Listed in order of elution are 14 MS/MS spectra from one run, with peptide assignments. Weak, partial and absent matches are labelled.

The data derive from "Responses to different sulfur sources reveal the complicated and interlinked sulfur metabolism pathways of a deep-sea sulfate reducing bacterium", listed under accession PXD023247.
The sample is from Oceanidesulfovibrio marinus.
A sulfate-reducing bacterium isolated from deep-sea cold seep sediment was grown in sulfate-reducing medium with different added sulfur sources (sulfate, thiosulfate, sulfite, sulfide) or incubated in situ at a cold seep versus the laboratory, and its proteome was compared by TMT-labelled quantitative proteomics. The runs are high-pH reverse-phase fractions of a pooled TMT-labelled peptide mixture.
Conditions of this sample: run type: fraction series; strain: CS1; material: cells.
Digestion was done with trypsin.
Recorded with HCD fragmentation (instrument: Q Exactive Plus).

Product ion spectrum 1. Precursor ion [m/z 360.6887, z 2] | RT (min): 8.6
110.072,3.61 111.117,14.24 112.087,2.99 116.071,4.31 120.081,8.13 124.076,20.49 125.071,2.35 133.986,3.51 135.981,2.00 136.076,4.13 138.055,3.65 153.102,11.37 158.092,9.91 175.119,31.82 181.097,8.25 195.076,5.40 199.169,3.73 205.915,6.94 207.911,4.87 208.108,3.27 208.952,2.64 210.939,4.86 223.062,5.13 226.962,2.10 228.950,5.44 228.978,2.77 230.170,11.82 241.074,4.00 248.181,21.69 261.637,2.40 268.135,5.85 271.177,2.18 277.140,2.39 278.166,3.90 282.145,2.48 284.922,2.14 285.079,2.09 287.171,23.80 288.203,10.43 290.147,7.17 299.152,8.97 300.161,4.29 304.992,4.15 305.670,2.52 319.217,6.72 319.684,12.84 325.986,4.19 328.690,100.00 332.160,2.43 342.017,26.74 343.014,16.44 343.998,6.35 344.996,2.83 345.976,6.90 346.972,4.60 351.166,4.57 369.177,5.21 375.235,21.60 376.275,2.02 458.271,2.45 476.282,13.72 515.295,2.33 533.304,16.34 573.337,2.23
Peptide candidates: no peptide assigned
Observed mass: 719.363 Da

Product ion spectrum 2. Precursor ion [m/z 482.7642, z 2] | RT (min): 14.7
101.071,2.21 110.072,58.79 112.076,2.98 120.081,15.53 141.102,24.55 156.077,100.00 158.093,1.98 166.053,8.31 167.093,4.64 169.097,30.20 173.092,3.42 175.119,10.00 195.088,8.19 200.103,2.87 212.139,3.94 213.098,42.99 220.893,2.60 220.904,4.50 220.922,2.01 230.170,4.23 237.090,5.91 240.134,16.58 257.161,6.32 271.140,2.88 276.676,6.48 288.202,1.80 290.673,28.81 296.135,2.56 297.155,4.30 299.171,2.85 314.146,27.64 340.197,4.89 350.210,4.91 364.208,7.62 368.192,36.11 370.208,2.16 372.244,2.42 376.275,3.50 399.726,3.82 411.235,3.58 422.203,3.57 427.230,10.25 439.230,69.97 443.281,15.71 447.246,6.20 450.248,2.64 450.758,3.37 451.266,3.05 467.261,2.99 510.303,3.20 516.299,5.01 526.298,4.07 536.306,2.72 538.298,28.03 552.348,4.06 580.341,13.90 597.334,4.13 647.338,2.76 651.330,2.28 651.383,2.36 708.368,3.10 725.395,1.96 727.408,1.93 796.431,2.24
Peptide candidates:
- [Acetyl]-DLRSYIR 0.25
Observed mass: 963.514 Da
Assignments: 158.09 (y1-17); 175.12 (y1); 288.20 (y2); 427.23 (b3); 451.27 (y3); 538.30 (y4)

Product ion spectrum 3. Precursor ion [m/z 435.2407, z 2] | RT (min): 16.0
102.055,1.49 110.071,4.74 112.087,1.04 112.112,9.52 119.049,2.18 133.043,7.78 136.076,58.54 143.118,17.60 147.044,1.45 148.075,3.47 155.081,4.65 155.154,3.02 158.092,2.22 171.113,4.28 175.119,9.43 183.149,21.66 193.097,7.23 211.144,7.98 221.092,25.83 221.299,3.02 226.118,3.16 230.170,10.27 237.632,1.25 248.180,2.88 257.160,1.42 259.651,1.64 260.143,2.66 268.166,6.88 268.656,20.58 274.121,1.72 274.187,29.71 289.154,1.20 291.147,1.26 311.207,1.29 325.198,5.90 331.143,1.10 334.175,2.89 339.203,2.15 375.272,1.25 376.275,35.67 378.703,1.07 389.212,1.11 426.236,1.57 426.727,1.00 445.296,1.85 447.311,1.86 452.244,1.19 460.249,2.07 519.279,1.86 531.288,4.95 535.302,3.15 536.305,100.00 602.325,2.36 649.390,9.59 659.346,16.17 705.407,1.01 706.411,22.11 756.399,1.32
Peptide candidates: not identified
Observed mass: 868.467 Da

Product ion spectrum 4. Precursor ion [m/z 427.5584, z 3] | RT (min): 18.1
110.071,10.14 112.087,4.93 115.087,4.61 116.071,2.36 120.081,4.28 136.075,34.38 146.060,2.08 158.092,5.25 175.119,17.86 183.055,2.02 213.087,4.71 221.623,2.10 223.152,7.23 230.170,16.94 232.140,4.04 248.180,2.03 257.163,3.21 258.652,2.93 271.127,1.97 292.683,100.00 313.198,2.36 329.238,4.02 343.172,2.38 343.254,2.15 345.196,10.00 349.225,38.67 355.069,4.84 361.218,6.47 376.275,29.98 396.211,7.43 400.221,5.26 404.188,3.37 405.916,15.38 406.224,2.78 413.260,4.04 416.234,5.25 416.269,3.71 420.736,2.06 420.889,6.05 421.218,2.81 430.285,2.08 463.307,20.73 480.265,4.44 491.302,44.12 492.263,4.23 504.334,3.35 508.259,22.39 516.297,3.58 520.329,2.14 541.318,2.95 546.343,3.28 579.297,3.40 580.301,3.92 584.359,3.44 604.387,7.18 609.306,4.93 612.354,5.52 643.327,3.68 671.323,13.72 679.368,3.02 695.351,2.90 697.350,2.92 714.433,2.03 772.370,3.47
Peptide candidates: unassigned
Observed mass: 1279.653 Da

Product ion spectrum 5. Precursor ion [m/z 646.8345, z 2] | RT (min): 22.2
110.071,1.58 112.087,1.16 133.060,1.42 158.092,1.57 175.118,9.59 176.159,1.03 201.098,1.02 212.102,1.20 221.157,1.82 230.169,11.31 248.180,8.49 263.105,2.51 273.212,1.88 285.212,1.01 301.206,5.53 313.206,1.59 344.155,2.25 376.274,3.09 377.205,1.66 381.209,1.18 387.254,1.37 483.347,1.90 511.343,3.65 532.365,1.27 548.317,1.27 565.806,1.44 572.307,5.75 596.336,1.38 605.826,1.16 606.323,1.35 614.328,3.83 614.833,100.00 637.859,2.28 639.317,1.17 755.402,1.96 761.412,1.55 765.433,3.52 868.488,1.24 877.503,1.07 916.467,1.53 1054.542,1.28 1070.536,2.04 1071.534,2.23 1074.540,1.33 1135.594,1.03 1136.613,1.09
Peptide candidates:
- [TMT6plex]-M[Oxidation]QAGWIGER 0.30
Observed mass: 1291.654 Da
Assignments: 112.09 (immonium R-17); 158.09 (y1-17); 175.12 (y1); 230.17 (cleaved tag); 344.16 (y3-17); 377.21 (b1); 548.32 (a3); 614.83 (p-64^2); 755.40 (b5-64); 868.49 (b6-64); 916.47 (y8)

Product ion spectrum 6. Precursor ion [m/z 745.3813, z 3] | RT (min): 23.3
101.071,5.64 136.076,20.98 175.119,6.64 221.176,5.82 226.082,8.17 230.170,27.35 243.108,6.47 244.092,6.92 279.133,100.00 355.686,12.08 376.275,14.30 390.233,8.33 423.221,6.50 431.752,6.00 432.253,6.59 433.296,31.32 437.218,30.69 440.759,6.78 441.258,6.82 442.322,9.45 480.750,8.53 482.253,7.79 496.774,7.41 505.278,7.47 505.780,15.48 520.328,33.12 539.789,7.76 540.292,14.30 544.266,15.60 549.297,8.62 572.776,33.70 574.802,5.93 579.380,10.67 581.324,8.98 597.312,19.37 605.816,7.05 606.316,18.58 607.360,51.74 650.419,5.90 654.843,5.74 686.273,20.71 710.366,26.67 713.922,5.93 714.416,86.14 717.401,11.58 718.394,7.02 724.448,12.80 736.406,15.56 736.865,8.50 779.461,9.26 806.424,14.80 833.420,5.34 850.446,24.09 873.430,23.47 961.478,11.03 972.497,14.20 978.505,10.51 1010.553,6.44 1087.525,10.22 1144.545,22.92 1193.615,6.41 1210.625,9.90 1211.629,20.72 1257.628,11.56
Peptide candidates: unassigned
Observed mass: 2233.122 Da

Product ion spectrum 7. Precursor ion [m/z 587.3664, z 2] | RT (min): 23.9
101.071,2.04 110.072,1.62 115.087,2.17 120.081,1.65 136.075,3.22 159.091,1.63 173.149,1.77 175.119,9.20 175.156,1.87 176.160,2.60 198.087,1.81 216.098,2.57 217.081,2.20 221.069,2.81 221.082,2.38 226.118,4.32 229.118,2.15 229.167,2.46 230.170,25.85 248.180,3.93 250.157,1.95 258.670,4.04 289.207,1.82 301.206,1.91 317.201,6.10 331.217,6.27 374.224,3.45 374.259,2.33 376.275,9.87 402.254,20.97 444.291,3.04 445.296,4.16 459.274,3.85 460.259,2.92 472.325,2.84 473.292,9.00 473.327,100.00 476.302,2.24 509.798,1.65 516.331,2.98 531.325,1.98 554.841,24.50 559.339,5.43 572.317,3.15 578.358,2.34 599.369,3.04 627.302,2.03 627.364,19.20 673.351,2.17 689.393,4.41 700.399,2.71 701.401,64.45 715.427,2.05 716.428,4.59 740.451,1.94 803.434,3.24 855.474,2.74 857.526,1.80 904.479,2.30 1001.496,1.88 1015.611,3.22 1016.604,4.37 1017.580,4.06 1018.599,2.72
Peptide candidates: no confident match
Observed mass: 1172.718 Da

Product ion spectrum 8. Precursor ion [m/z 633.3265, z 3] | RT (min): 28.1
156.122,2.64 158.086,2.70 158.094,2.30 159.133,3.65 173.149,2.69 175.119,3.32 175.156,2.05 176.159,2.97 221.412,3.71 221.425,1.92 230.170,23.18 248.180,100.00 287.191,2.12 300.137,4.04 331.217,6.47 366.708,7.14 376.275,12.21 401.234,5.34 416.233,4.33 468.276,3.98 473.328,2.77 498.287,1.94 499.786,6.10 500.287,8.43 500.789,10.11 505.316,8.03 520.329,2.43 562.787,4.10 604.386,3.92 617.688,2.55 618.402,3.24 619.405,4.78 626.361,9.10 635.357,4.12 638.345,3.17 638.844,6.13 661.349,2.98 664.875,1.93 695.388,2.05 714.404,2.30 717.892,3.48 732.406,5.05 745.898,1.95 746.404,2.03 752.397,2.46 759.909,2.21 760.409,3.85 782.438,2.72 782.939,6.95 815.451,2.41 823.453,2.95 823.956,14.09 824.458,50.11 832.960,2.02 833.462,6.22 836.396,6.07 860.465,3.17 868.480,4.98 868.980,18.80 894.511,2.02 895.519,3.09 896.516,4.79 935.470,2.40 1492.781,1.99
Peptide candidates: unassigned
Observed mass: 1896.958 Da

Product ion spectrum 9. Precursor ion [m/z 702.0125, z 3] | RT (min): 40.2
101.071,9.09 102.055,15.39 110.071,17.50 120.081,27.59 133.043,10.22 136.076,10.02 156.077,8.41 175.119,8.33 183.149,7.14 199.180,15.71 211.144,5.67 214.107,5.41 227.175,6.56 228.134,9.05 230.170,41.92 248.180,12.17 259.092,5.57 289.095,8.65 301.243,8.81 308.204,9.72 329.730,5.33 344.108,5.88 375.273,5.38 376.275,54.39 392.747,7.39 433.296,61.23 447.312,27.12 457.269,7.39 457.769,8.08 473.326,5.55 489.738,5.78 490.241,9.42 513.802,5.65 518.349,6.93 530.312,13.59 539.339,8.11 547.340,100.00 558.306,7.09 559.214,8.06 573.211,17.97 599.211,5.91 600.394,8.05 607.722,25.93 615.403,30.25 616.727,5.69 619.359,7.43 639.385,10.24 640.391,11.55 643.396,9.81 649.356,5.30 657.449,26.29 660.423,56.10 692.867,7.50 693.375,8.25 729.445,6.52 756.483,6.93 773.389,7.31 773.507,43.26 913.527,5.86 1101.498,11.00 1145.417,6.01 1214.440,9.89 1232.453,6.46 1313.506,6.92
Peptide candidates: none found
Observed mass: 2103.016 Da

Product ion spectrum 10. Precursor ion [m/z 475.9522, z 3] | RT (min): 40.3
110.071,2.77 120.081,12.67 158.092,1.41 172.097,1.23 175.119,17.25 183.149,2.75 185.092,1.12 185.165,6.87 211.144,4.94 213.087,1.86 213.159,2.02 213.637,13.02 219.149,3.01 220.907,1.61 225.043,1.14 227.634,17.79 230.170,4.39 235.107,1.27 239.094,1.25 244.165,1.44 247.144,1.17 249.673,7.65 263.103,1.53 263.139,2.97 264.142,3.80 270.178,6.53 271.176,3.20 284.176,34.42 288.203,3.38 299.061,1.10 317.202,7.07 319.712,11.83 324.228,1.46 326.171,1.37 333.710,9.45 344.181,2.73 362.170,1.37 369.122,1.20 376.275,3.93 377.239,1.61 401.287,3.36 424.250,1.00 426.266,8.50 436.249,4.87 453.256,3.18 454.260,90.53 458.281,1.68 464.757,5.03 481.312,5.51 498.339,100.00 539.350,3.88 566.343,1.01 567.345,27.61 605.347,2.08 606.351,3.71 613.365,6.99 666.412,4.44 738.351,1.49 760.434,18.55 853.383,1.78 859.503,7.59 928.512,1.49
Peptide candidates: unidentified
Observed mass: 1424.835 Da

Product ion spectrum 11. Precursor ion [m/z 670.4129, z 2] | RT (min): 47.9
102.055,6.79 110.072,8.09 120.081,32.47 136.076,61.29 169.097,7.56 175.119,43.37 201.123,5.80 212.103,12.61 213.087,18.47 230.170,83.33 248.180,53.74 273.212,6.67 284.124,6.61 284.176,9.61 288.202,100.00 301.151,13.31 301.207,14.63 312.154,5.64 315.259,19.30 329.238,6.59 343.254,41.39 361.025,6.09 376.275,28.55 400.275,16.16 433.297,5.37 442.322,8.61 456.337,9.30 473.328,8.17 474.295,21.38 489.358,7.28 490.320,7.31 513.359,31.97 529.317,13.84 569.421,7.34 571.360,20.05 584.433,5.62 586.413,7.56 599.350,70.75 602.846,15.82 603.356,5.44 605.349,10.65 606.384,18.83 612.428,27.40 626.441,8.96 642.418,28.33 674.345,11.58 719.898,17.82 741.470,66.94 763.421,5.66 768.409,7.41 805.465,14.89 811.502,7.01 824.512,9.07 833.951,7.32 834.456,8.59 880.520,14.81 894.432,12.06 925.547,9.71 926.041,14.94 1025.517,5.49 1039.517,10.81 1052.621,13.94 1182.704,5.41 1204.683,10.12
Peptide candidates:
- [TMT6plex]-AVLLDPVDLR 0.90
Modified residues: a TMT 6/10/11-plex tag on the N-terminus
Error: +2.9 ppm
Observed mass: 1338.811 Da
Assignments: 175.12 (y1); 230.17 (cleaved tag); 273.21 (a1); 288.20 (y2); 301.21 (b1); 312.15 (internal DPV); 400.28 (b2); 513.36 (b3); 599.35 (y5); 626.44 (b4); 741.47 (b5); 1052.62 (b8)
Probably mixed in: [TMT6plex]-LLGVPDYEGYAEEVAR, 3+, precursor 670.69. Ions: 456.34 (b2); 612.43 (b4); 674.35 (y6); 824.51 (b6); 894.43 (y8)

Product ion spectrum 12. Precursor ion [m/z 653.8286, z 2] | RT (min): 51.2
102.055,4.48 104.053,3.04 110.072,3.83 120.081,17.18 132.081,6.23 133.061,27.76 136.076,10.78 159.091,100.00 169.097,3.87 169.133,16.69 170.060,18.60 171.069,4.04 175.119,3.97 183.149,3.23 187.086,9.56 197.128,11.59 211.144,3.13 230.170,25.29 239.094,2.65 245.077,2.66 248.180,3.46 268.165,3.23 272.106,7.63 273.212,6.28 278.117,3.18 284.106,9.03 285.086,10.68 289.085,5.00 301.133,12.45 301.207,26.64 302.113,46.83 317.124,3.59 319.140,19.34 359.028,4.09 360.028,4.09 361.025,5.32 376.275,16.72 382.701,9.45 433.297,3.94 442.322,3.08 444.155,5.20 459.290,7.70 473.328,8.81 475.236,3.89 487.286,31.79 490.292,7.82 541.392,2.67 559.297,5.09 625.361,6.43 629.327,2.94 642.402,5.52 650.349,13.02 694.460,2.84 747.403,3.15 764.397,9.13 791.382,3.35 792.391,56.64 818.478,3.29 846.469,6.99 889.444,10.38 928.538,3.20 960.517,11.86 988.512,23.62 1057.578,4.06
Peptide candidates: no reliable match
Observed mass: 1305.643 Da

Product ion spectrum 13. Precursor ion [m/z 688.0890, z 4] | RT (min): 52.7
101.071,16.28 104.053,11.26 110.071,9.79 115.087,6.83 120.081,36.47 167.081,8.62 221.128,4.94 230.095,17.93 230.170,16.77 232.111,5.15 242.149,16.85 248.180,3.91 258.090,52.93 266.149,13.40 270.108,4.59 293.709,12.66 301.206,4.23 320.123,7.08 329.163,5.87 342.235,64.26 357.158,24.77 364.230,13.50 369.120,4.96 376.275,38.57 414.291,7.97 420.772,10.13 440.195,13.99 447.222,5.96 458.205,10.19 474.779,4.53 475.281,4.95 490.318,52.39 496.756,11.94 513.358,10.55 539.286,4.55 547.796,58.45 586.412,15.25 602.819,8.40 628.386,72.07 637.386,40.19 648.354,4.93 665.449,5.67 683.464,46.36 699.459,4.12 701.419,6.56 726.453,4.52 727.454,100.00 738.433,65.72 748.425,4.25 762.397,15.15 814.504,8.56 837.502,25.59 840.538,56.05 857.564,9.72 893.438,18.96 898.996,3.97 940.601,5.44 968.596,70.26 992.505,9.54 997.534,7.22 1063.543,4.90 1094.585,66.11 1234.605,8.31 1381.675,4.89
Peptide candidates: unassigned
Observed mass: 2748.327 Da
Seems to contain ions of: [TMT6plex]-GFVDNMVAGGGFPPIK[TMT6plex], 3+, precursor 688.72. Ions: 376.28 (y1); 586.41 (y3); 648.35 (b4); 683.46 (y4); 762.40 (b5); 893.44 (b6); 992.51 (b7); 1063.54 (b8); 1234.61 (b11); 1381.68 (b12)

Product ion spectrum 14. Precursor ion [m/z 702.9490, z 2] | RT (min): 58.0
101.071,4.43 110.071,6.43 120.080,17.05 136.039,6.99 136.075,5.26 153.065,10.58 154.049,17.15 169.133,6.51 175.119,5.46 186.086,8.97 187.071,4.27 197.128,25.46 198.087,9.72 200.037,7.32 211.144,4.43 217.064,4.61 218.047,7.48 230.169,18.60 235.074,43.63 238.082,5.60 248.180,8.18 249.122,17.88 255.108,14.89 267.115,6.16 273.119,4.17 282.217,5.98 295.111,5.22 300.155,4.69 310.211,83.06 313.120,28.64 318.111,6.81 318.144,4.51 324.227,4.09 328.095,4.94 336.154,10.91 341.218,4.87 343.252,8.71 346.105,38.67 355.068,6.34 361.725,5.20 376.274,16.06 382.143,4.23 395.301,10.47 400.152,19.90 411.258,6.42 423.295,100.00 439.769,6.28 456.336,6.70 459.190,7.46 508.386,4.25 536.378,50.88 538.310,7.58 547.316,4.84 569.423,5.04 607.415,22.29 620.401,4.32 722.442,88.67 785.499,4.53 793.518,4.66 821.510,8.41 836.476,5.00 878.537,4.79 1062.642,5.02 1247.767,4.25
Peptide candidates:
- [TMT6plex]-LLLLAEM[Oxidation]K[TMT6plex] 0.30
Observed mass: 1403.883 Da
Assignments: 230.17 (cleaved tag); 343.25 (b1); 376.27 (y1); 456.34 (b2); 569.42 (b3); 836.48 (y5); 1062.64 (y7)